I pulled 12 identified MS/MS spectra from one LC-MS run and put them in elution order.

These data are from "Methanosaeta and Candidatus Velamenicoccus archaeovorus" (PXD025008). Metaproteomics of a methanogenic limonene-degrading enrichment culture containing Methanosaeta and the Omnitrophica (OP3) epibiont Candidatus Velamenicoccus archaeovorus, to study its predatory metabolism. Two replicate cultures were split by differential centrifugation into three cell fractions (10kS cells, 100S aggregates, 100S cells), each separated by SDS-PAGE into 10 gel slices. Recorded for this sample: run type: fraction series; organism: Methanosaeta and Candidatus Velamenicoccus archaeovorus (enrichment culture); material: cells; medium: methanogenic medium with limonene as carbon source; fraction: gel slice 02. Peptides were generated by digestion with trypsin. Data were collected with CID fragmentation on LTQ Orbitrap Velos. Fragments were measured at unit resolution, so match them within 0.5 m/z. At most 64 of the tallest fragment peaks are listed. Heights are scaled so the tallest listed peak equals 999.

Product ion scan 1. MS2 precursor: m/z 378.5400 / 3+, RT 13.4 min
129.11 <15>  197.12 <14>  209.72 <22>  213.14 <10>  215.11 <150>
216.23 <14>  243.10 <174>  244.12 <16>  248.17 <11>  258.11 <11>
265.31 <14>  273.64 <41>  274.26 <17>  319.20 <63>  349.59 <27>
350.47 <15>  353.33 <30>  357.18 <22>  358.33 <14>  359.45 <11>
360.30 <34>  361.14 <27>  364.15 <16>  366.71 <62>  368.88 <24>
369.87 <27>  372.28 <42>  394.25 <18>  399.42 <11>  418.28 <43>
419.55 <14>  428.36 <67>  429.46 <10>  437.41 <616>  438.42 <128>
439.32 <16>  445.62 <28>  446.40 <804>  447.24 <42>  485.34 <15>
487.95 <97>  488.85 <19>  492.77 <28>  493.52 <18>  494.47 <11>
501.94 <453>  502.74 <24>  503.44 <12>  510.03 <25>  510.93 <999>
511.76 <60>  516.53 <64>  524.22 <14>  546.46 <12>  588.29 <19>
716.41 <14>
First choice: LEETDKVATK - 0.99
Bond coverage: 6 of 9 | Observed mass: 1132.598 Da
Peak identities:
y4++	209.72
a2	215.11
b2	243.10
y5++	273.64
y3	319.20
b3	372.28
y4	418.28
y8-H2O++	437.41
y8++	446.40
y9-H2O++	501.94
y9++	510.93

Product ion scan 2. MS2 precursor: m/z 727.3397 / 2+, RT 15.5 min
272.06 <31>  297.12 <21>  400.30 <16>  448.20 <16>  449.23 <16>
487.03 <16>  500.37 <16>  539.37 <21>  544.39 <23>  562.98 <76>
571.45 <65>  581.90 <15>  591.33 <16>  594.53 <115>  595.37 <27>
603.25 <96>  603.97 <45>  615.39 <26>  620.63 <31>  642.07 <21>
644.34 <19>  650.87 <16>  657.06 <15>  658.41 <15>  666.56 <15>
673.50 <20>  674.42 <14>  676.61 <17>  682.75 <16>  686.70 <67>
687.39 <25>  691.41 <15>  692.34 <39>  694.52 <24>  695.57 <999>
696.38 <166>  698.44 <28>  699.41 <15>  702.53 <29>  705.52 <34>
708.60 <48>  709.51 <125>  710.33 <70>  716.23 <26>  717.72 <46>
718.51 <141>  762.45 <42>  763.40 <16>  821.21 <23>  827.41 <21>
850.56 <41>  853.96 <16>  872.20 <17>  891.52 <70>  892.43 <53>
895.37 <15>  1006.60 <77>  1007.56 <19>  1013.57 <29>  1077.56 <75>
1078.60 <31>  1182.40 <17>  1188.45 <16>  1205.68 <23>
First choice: TFQADEM[+15.9949]AGSKPR - 0.99
Bond coverage: 8 of 12 | Observed mass: 1452.665 Da
Peak identities:
y3	400.30
y10++	539.37
y5	544.39
y11-H2O++	594.53
y11++	603.25
y6	615.39
b6	692.34
precursor-H2O++	718.51
y7	762.45
y7 13C	763.40
y8	891.52
y9	1006.60
y9 13C	1007.56
y10	1077.56
y10 13C	1078.60
y11	1205.68

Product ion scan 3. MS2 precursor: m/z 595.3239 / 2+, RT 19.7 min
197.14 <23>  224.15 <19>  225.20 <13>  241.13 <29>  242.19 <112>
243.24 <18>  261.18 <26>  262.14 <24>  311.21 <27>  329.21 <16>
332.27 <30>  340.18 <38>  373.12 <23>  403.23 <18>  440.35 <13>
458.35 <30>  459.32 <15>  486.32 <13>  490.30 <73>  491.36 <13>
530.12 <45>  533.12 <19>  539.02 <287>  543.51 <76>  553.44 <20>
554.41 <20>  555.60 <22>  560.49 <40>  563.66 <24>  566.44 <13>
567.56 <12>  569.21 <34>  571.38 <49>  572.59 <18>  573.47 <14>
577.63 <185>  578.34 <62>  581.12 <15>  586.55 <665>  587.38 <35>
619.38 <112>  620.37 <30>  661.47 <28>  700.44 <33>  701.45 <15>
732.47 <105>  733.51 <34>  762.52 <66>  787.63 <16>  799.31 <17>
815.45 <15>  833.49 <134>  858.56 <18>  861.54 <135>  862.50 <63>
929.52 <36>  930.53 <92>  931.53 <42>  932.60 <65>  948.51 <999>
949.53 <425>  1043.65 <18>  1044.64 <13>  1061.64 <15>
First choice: LKSELESAAGGK - 0.99
Bond coverage: 9 of 11 | Observed mass: 1188.633 Da
Peak identities:
b2	242.19
y3	261.18
b3-H2O	311.21
y4	332.27
y5	403.23
b4	458.35
y6	490.30
y6 13C	491.36
y11++	539.02
a5	543.51
b5-H2O	553.44
b5-NH3	554.41
b5	571.38
precursor-H2O++	586.55
y7	619.38
y7 13C	620.37
b6	700.44
b6 13C	701.45
y8	732.47
y8 13C	733.51
y9	861.54
y9 13C	862.50
b9	929.52
y10-H2O	930.53
y10	948.51
y10 13C	949.53

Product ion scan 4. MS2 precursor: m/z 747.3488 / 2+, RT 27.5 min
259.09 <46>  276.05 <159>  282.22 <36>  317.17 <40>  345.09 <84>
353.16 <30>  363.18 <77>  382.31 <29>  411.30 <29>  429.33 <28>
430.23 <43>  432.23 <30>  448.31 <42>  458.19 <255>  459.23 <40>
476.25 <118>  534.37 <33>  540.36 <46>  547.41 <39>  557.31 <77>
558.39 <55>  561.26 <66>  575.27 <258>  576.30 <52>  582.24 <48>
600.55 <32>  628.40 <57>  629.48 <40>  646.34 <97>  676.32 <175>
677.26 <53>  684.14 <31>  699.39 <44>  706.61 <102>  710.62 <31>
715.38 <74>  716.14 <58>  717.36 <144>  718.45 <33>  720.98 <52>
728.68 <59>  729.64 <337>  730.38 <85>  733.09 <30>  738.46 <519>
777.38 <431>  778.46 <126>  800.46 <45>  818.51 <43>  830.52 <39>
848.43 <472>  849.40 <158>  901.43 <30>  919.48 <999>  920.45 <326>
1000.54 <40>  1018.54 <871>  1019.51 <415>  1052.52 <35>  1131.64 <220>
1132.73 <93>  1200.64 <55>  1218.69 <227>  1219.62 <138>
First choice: M[+15.9949]QSIVAATDEDAAR - 0.99
Bond coverage: 10 of 13 | Observed mass: 1492.683 Da
Peak identities:
b2-NH3	259.09
b2	276.05
y3	317.17
b3-H2O	345.09
b3	363.18
y4	432.23
a4	448.31
b4-H2O	458.19
b4	476.25
a5	547.41
b5-H2O	557.31
y5	561.26
b5	575.27
b5 13C	576.30
b6-H2O	628.40
b6	646.34
y6	676.32
y6 13C	677.26
b7-H2O	699.39
b7	717.36
b7 13C	718.45
precursor-H2O++	738.46
y7	777.38
y7 13C	778.46
b8-H2O	800.46
b8	818.51
y8	848.43
y8 13C	849.40
y9-H2O	901.43
y9	919.48
y9 13C	920.45
y10-H2O	1000.54
y10	1018.54
y10 13C	1019.51
y11	1131.64
y11 13C	1132.73
y12-H2O	1200.64
y12	1218.69
y12 13C	1219.62

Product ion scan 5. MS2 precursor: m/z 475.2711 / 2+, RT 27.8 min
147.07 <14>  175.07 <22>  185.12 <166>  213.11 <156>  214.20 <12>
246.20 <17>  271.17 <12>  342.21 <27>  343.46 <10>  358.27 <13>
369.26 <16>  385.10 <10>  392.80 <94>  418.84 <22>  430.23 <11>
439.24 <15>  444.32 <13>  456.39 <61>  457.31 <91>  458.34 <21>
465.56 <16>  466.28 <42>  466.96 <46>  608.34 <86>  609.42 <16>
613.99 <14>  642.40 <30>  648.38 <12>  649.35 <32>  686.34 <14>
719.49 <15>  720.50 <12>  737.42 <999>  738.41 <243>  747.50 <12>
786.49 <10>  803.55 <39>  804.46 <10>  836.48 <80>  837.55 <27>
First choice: IVEQSFVK - 0.99
Bond coverage: 5 of 7 | Observed mass: 948.528 Da
Peak identities:
a2	185.12
b2	213.11
y2	246.20
b3	342.21
y7++	418.84
precursor-H2O++	466.28
y5	608.34
y5 13C	609.42
y6	737.42
y6 13C	738.41
b7	803.55
b7 13C	804.46
y7	836.48
y7 13C	837.55

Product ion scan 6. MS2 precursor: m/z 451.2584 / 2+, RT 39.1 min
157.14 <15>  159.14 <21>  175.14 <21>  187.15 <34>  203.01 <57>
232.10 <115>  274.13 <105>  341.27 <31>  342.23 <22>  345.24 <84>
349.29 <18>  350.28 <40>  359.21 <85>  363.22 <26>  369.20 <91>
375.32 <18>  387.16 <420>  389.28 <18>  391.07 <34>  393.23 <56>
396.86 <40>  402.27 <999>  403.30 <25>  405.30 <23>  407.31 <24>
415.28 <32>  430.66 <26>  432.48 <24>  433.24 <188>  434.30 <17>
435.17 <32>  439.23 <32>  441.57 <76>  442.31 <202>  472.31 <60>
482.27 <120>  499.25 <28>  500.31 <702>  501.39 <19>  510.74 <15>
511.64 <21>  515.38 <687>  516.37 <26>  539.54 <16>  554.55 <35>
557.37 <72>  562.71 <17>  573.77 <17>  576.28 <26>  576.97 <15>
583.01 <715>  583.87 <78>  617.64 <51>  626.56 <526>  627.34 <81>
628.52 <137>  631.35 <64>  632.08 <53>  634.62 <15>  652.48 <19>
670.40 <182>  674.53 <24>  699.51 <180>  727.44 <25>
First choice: SDALIGLGR - 0.99
Bond coverage: 7 of 8 | Observed mass: 900.502 Da
Peak identities:
b2	203.01
y2	232.10
b3	274.13
y3	345.24
y7++	350.28
a4	359.21
b4-H2O	369.20
b4	387.16
y4	402.27
y4 13C	403.30
precursor-H2O++	442.31
a5	472.31
b5-H2O	482.27
b5	500.31
b5 13C	501.39
y5	515.38
y5 13C	516.37
b6	557.37
y6	628.52
b7	670.40
y7	699.51
b8	727.44

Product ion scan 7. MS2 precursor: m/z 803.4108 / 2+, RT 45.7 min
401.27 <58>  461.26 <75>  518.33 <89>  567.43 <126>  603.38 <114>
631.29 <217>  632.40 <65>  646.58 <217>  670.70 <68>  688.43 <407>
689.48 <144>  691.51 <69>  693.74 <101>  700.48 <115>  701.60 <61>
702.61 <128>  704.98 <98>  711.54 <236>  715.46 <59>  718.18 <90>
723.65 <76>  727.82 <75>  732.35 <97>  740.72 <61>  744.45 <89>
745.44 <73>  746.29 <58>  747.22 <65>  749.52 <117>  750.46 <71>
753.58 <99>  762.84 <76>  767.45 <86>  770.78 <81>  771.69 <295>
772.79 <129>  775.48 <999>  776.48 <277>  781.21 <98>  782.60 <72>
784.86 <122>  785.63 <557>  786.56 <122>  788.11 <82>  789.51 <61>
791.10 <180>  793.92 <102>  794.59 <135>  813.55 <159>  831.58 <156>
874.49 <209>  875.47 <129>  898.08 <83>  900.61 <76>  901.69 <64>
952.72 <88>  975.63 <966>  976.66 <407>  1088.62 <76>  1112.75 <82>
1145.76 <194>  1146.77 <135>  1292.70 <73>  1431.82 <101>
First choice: LAEM[+15.9949]GITVSGDELVR - 0.99
Bond coverage: 10 of 14 | Observed mass: 1604.807 Da
Peak identities:
b4	461.26
b5	518.33
a6	603.38
y5 or b6	631.29
y6	688.43
y6 13C	689.48
y13++	711.54
b7-NH3	715.46
b7	732.35
y14++	747.22
y7	775.48
y7 13C	776.48
precursor-H2O++	794.59
b8-H2O	813.55
b8	831.58
y8	874.49
y8 13C	875.47
b9-H2O	900.61
y9	975.63
y9 13C	976.66
y10	1088.62
y11	1145.76
y11 13C	1146.77
y12	1292.70
b14	1431.82

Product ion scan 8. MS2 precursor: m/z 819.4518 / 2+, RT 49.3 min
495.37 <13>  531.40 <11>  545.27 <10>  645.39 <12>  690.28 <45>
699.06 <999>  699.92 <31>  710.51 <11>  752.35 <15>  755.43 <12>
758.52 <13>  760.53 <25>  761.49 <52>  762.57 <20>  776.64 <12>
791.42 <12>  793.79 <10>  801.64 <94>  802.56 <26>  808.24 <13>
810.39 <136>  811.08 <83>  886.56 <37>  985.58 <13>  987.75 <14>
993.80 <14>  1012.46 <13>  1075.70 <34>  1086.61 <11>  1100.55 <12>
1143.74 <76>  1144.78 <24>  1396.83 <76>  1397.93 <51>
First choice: QIPGVGTVQLNGGLER - 0.99
Bond coverage: 6 of 15 | Observed mass: 1636.889 Da
Peak identities:
b5	495.37
y5	531.40
y6	645.39
y14++	699.06
y7	758.52
precursor-H2O++	810.39
y8	886.56
y11	1143.74
y11 13C	1144.78
y14	1396.83
y14 13C	1397.93

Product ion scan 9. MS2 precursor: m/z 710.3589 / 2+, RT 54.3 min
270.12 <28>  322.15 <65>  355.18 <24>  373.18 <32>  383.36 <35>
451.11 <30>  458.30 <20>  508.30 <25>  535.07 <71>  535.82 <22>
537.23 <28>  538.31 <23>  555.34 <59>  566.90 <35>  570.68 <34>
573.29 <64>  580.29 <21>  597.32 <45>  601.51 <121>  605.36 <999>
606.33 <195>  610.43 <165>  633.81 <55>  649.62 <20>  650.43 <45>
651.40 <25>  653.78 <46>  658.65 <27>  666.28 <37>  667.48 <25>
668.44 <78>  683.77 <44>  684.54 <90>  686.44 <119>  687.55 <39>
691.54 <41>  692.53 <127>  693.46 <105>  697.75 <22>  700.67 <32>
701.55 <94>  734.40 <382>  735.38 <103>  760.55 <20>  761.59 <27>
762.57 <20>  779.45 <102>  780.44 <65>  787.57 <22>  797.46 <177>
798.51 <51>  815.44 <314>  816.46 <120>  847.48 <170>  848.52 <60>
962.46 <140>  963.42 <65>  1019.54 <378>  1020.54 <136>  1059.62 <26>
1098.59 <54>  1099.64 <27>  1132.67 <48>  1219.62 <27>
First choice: LSSLGDLEPGEFR - 0.99
Bond coverage: 9 of 12 | Observed mass: 1418.703 Da
Peak identities:
b3-H2O	270.12
y2	322.15
b4-H2O	383.36
b5	458.30
y4	508.30
b6-H2O	555.34
y10++	566.90
b6	573.29
y11-H2O++	601.51
y5	605.36
y5 13C	606.33
y11++	610.43
b7-H2O	668.44
b7	686.44
b7 13C	687.55
precursor-H2O++	701.55
y6	734.40
y6 13C	735.38
b8-H2O	797.46
b8-H2O 13C	798.51
b8	815.44
b8 13C	816.46
y7	847.48
y7 13C	848.52
y8	962.46
y8 13C	963.42
y9	1019.54
y9 13C	1020.54
b11	1098.59
b11 13C	1099.64
y10	1132.67
y11	1219.62

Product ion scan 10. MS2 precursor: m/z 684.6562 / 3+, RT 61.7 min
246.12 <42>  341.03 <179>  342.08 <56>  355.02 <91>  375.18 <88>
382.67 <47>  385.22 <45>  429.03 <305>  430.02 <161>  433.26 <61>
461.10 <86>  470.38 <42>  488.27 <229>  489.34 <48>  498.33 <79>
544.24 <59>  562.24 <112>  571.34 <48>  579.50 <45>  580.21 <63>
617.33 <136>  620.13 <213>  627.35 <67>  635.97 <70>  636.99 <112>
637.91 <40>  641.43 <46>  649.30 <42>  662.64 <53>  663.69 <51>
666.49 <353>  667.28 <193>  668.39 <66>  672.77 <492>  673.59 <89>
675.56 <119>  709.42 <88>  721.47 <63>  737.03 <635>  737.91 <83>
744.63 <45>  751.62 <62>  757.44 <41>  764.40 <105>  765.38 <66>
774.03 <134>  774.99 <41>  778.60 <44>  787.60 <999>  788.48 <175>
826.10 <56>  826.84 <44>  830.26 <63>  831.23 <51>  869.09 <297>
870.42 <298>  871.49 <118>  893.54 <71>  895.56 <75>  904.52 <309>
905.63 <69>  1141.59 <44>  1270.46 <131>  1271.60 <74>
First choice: EDAYTSIHIEEFELEAR - 0.99
Bond coverage: 11 of 16 | Observed mass: 2050.947 Da
Peak identities:
y2	246.12
y3	375.18
y6++	382.67
b4-H2O	461.10
y4	488.27
y4 13C	489.34
b5-H2O	562.24
y5	617.33
y10++	636.99
b6-H2O	649.30
b12-H2O++	709.42
y12++	737.03
y6	764.40
y6 13C	765.38
b13-H2O++	774.03
y13++	787.60
y14++	869.09
y7	893.54
y15++	904.52
b10-H2O	1141.59

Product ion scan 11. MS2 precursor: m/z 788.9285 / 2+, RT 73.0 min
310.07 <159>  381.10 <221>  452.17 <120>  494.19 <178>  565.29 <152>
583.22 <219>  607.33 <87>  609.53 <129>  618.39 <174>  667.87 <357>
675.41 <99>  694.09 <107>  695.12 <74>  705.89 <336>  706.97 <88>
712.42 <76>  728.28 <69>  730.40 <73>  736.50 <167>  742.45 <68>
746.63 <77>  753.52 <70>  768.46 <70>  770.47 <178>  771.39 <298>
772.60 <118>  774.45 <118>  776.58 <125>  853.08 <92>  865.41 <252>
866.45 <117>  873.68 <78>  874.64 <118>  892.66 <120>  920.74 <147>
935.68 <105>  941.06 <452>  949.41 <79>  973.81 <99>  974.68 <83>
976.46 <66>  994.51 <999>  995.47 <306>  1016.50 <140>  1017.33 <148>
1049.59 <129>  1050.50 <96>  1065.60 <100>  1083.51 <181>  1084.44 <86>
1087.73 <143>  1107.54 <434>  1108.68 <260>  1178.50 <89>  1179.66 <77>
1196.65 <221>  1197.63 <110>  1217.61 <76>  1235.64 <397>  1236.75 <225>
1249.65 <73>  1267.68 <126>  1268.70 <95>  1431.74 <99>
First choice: ELVQLEEEILAYK - 0.99
Bond coverage: 10 of 12 | Observed mass: 1575.842 Da
Peak identities:
y2	310.07
y3	381.10
b4-H2O	452.17
y4	494.19
b5-H2O	565.29
b5	583.22
y5	607.33
y10++	618.39
y11++	667.87
b6	712.42
y6	736.50
y7	865.41
y7 13C	866.45
y8-H2O	976.46
y8	994.51
y8 13C	995.47
b9-H2O	1065.60
b9	1083.51
b9 13C	1084.44
y9	1107.54
y9 13C	1108.68
b10-H2O	1178.50
b10	1196.65
b10 13C	1197.63
y10-H2O	1217.61
y10	1235.64
y10 13C	1236.75
b11-H2O	1249.65
b11	1267.68
b11 13C	1268.70

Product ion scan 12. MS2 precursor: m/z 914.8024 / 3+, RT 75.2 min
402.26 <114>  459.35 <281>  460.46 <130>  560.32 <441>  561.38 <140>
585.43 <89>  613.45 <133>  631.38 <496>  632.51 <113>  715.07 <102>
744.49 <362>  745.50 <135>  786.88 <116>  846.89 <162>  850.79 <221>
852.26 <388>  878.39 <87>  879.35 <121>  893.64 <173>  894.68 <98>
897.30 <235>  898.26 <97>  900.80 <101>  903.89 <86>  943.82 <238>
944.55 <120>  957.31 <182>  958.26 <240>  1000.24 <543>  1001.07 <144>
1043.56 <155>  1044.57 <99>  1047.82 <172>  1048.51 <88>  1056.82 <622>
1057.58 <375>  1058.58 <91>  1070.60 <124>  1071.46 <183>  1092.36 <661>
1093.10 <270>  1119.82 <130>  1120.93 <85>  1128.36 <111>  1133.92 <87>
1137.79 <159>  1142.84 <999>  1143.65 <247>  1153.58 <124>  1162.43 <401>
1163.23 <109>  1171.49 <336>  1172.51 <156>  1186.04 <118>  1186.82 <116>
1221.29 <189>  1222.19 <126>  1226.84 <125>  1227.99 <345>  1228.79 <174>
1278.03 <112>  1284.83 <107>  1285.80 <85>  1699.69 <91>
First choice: GILADDPFQTIDQEGVGELIATGINR - 0.90
Bond coverage: 13 of 25 | Observed mass: 2741.385 Da
Peak identities:
y3	402.26
y4	459.35
y5	560.32
y5 13C	561.38
b6	585.43
y6-H2O	613.45
y6	631.38
y6 13C	632.51
y7	744.49
y7 13C	745.50
y15++	786.88
b16++	850.79
b17++	879.35
y17++	893.64
b18++	943.82
b9 or y18++	957.31
b19++	1000.24
y10	1043.56
y10 13C	1044.57
b20-H2O++	1047.82
b20++	1056.82
b21++	1092.36
b22++ or y11	1142.84
b11-H2O	1153.58
b23-H2O++	1162.43
b11 or b23++	1171.49
y23-H2O++	1221.29
b24++	1227.99
b25++	1284.83
b16	1699.69